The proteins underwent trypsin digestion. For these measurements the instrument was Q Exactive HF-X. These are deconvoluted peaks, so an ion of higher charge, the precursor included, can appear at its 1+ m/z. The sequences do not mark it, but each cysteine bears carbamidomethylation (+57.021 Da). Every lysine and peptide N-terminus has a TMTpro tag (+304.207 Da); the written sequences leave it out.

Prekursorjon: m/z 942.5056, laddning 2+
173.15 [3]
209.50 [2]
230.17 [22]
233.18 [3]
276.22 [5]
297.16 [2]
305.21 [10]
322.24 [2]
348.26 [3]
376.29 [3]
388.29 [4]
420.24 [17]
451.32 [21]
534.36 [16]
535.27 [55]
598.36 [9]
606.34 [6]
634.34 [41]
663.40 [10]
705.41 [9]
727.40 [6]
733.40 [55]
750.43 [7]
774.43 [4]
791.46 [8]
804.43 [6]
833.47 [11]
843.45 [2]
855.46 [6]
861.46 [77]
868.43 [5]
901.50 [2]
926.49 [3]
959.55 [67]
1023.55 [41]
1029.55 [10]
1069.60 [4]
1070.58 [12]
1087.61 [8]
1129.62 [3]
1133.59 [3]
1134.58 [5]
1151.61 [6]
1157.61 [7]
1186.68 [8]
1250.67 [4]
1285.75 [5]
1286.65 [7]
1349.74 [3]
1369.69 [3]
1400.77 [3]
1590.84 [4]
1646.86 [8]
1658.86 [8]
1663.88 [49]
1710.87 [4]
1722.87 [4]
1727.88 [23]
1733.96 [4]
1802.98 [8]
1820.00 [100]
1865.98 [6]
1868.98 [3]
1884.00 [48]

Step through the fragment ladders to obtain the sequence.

With a charge of 2+, the precursor at m/z 942.5056 amounts to 1882.997 Da as a neutral molecule.

We read the y series from the C-terminus, starting from water plus a proton (19.018):
y1 451.32: +432.30 = K(+304.21)
y2 598.36: +147.04 = M(+15.99)
y3 727.40: +129.04 = E
y4 855.46: +128.06 = Q
y5 926.49: +71.03 = A
y6 1023.55: +97.06 = P
y7 1151.61: +128.06 = Q
y8 1250.67: +99.06 = V
y9 1349.74: +99.07 = V
Going from the last y ion to the whole peptide (MH+): 534.26 = a mass that would fit D + D, after taking off the terminal +304.21

b series (read from the N-terminus; start 1.007, a proton):
b1 420.24: +419.23 = D with the terminal +304.21
b2 535.27: +115.03 = D
b3 634.34: +99.07 = V
b4 733.40: +99.06 = V
b5 861.46: +128.06 = Q
b7 1029.55: +168.09 = possibly A + P
b8 1157.61: +128.06 = Q
b9 1286.65: +129.04 = E
Between the last b ion and the whole peptide (MH+ - H2O): 579.34 = possibly K(+304.21) + M(+15.99)

The match is DDVVQPAQEM(+15.99)K (calculated mass 1882.996 Da).

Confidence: 99%
Assigned peaks: internal QPA at 297.16, whole tag at 305.21, b1 at 420.24, y1 at 451.32, y2-64 at 534.36, b2 at 535.27, y2 at 598.36, a3 at 606.34, b3 at 634.34, y3-64 at 663.40, a4 at 705.41, y3 at 727.40, b4 at 733.40, y4-64 at 791.46, a5 at 833.47, b5-18 at 843.45, y4 at 855.46, b5 at 861.46, y5 at 926.49, y6-64 at 959.55, y6 at 1023.55, b7 at 1029.55, y7-64 at 1087.61, a8 at 1129.62, y7-18 at 1133.59, y7-17 at 1134.58, y7 at 1151.61, b8 at 1157.61, y8-64 at 1186.68, y8 at 1250.67, y9-64 at 1285.75, b9 at 1286.65, y9 at 1349.74, b10-64 at 1369.69, y10-64 at 1400.77, p at 1884.00